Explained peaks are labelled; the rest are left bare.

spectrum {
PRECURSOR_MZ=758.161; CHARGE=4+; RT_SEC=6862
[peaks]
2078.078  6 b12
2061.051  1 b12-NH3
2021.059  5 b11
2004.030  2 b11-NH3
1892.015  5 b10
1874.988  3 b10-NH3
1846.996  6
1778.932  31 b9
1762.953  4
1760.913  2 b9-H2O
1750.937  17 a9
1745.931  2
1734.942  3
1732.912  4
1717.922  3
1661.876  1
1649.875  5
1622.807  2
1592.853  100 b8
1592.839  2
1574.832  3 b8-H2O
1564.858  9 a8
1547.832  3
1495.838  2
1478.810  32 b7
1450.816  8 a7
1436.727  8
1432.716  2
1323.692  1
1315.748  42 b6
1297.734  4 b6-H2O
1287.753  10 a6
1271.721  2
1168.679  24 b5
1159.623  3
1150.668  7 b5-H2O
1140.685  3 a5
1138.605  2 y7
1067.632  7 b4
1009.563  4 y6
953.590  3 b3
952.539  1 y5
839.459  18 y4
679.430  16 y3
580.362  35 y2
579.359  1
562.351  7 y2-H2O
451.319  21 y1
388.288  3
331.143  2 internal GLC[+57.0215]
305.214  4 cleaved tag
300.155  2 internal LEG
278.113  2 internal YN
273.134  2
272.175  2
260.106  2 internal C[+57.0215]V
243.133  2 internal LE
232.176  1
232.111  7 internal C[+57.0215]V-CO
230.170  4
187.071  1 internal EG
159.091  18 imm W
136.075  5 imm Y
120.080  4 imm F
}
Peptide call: [+304.2071]-SK[+304.2071]ENTFYNWLEGLC[+57.0215]VEK[+304.2071] (firm)
Modified residues: a TMTpro tag on the N-terminus, a TMTpro tag on K2, carbamidomethylation on C14 and a TMTpro tag on K17
Bonds covered: 14 of 16
Protein's organism: Mus musculus
Precursor neutral mass: 3028.615 Da

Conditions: The specimen is from Mus musculus. Experimental condition: material: chondrocytes; extract: total protein (unenriched); fraction: 03. Protease used: trypsin. Instrument = Orbitrap Fusion Lumos.